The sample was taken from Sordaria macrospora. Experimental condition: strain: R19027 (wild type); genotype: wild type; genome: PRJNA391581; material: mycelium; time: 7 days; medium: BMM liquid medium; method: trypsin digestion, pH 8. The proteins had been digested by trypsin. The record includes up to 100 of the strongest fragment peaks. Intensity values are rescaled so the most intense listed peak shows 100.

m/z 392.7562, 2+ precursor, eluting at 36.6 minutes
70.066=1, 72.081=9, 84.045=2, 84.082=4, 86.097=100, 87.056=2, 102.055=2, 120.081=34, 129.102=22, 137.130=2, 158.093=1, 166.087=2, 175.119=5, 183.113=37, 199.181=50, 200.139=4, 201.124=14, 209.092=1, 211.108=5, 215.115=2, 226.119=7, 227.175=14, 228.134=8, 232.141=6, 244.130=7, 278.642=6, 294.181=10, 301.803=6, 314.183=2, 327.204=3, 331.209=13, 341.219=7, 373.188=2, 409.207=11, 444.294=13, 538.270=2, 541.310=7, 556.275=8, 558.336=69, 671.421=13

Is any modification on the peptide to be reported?
No, nothing to report.

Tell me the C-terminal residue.
Arginine [R].

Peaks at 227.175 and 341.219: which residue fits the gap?
The gap is 114.044, which matches asparagine (N), residue mass 114.043.

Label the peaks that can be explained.
m/z 175.119: y1 +R
m/z 232.141: y2 +G
m/z 331.209: y3 +V
m/z 444.294: y4 +L
m/z 558.336: y5 +N
m/z 671.421: y6 +L
m/z 227.175: b2 +IL
m/z 341.219: b3 +N
m/z 158.093: y1-NH3
m/z 215.115: y2-NH3
m/z 314.183: y3-NH3
m/z 541.310: y5-NH3
m/z 199.181: a2
m/z 200.139: LN-CO internal
m/z 228.134: LN internal
m/z 327.204: NLV internal
m/z 72.081: Imm-V
m/z 86.097: Imm-L/I
m/z 87.056: Imm-N

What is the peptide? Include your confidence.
{"ILNLVGR": 0.99}

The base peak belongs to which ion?
The ion at m/z 86.097 is Imm-L/I, corresponding to the immonium ion of leucine or isoleucine.